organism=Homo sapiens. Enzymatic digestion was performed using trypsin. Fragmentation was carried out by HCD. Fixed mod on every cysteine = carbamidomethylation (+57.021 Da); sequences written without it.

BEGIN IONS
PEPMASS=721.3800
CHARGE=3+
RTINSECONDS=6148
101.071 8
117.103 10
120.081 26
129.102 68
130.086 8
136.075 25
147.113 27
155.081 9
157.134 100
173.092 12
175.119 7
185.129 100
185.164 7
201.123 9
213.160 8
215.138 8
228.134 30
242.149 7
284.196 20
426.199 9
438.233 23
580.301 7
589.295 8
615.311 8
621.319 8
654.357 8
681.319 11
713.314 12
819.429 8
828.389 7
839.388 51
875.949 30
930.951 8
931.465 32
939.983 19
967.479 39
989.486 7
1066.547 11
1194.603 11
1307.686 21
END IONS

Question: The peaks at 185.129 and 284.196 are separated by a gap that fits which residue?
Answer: Observed difference: 99.067. Matching residue: valine (V). Residue mass: 99.068.

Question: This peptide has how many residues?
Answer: It has 21 residues.

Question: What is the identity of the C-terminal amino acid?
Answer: Lysine, i.e. K.

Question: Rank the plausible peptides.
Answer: ALVQNDTLLQVKGTGAN[+0.9840]GSFK
Assignment confidence: 0.90

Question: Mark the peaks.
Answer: 101.071 = imm(Q), 120.081 = imm(F), 129.102 = y1-H2O+, 130.086 = y1-NH3+, 147.113 = y1+, 157.134 = a2+, 185.129 = b2+, 185.164 = LV-CO internal, 213.160 = LV internal, 215.138 = TL internal, 228.134 = VQ internal, 242.149 = LQ internal, 284.196 = b3+, 438.233 = y4+, 589.295 = y12-NH3++, 654.357 = y13++, 681.319 = y7+, 839.388 = y9+, 875.949 = y17++, 931.465 = y18-NH3++, 939.983 = y18++, 967.479 = y10+, 1066.547 = y11+, 1194.603 = y12+, 1307.686 = y13+

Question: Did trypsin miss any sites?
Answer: n = 1; after K12.

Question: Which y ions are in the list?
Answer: y1, y4, y7, y9, y10, y11, y12, y13, y17 and y18.

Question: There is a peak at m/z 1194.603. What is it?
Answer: For m/z 1194.603, the assignment is y12+: the last 12 residues (QVKGTGANGSFK), charge 1+.

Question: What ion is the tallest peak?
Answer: What appears at m/z 185.129 is b2+, namely the first 2 residues (AL), charge 1+.